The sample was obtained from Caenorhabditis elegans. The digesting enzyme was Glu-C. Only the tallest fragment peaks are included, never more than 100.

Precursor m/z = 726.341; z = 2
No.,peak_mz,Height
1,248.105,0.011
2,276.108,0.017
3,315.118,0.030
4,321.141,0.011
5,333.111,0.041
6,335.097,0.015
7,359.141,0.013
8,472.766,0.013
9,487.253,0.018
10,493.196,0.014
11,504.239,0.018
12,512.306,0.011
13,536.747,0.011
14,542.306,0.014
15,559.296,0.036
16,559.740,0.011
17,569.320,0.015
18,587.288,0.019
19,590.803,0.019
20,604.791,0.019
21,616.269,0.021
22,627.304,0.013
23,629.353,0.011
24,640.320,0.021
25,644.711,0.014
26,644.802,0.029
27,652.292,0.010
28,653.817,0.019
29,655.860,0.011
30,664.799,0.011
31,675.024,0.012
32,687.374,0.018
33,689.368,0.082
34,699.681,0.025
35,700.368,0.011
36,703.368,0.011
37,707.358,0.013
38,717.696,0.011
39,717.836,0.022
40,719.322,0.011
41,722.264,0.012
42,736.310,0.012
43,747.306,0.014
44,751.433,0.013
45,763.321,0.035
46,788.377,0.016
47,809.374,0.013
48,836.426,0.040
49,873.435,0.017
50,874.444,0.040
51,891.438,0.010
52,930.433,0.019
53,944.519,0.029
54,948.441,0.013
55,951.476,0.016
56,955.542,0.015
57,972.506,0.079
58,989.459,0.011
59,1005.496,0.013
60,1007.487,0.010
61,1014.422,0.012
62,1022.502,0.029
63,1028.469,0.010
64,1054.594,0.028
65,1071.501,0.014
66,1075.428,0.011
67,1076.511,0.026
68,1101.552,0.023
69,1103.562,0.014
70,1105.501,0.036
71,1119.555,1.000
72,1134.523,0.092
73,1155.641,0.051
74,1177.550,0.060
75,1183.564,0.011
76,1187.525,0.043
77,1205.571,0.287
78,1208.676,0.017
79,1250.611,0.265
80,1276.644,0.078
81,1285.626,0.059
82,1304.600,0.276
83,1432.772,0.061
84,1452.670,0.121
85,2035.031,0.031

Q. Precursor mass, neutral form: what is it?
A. Result 1450.667 Da; calc: (m/z − 1.00728) × 2.

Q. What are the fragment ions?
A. 315.118 is b3-18, 504.239 is y4, 689.368 is y6, 717.836 is p-17^2, 763.321 is b6, 836.426 is y7, 930.433 is b8-18, 948.441 is b8, 1005.496 is y8-17, 1022.502 is y8, 1101.552 is y9-18, 1119.555 is y9, 1134.523 is b9, 1177.550 is a10, 1187.525 is b10-18, 1205.571 is b10, 1250.611 is y10, 1304.600 is b11

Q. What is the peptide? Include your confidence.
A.
  SNMPWFKGWAVE (secure)

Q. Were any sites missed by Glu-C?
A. No missed sites.